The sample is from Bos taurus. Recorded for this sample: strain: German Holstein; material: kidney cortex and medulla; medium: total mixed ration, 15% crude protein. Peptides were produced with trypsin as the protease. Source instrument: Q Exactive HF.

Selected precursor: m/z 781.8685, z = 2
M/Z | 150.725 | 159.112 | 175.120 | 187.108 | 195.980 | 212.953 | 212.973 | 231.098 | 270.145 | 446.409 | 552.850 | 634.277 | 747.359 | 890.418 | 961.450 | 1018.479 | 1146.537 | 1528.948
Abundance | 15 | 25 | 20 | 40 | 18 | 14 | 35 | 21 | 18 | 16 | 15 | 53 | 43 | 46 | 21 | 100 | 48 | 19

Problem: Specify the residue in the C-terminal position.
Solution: Arginine, i.e. R.

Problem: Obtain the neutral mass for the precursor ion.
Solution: 1561.722 Da, which is the difference m/z − 1.00728 multiplied by 2.

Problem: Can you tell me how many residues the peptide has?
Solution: Number of residues: 14.

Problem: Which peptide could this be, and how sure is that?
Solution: SVTEQGAE[Methyl]LSNEER
P(correct): 0.90

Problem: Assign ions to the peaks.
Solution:
175.120  y1
634.277  y5
747.359  y6
890.418  y7
961.450  y8
1018.479  y9
1146.537  y10
187.108  b2
270.145  b3-H2O
159.112  a2
231.098  int. TE

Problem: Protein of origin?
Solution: 14-3-3 protein zeta/delta (YWHAZ, P63103), residues 28 to 41.